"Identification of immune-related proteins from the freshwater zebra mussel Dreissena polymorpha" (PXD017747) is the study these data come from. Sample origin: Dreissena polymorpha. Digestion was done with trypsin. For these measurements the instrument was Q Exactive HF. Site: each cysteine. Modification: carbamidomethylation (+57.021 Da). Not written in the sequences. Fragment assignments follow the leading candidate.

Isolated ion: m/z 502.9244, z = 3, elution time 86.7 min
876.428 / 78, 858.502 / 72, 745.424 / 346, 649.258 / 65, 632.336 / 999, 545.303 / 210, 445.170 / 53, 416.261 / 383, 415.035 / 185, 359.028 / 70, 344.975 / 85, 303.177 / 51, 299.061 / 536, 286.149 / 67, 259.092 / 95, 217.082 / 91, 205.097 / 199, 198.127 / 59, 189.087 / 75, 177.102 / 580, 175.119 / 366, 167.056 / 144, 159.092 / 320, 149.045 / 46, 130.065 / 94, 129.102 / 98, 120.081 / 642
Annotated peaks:
- 175.119: y1 +R
- 303.177: y2 +Q
- 416.261: y3 +L
- 545.303: y4 +E
- 632.336: y5 +S
- 745.424: y6 +L
- 858.502: y7 +L
- 205.097: b2 +GF
- 649.258: b5 +EEW
- 286.149: y2-NH3
- 445.170: b4-H2O
- 177.102: a2
- 189.087: internal-SE-CO
- 217.082: internal-SE
- 259.092: internal-EE
- 120.081: imm F
- 159.092: imm W
Call: GFEEWLLSELQR
Est. probability: 99%
Modified residues: none | Molecular formula: C69H103N17O21 | Monoisotopic mass: 1505.7514 Da | Precursor error: -0.0 ppm | Intensity explained: 77% | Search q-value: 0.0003 | Source protein: F-actin cross-linking protein (DPMN_090261, A0A9D4KXE1) | Location: 376-387 | Neutral mass: 1505.751 Da | Residues the ladder does not order: G1-F2, E3-W5